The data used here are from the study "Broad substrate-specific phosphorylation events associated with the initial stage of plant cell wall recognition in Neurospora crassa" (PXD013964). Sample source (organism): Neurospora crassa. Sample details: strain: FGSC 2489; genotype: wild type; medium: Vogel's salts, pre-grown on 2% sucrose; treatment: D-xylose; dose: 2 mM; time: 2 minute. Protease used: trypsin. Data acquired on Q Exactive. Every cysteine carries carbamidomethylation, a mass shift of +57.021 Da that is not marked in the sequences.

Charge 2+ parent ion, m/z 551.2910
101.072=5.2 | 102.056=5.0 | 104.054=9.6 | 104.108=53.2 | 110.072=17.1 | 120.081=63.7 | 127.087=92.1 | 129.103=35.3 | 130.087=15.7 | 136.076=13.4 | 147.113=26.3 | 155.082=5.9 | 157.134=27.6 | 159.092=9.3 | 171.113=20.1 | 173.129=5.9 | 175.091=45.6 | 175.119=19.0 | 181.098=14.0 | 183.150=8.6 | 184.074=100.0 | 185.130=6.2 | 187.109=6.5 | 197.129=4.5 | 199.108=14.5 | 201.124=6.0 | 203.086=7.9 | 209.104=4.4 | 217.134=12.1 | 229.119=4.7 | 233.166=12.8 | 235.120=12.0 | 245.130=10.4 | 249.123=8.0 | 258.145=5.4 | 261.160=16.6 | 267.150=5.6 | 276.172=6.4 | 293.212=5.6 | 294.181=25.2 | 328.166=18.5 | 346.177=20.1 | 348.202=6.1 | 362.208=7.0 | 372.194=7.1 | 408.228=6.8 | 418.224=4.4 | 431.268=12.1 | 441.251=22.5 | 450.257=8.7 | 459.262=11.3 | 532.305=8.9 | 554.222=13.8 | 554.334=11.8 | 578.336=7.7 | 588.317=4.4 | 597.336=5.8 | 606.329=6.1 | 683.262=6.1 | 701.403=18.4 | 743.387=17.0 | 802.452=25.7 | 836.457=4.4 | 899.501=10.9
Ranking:
1. AMPTFLFFK (prob. 0.99)
Modified residues: none | Formula: C56H80N10O11S | Calculated monoisotopic mass: 1100.5729 Da | Mass error: -4.9 ppm | Bond coverage: 7 of 8 | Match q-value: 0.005 | Source protein: Thioredoxin (trx, P42115) | Organism: Neurospora crassa | Measured neutral mass: 1100.567 Da | Termini: one end was not made by the enzyme
Annotation:
y1: 147.113
y2: 294.181
y3: 441.251
y4: 554.334
y5: 701.403
y6: 802.452
y7: 899.501
y7 2+: 450.257
b2: 203.086
y1-H2O: 129.103
y1-NH3: 130.087
y2-H2O: 276.172
a2: 175.091
internal PTF-H2O: 328.166
internal PTF: 346.177
internal TFL: 362.208
internal FLF: 408.228
internal PTFL: 459.262
internal PTFLF: 606.329
immonium M: 104.054
immonium F: 120.081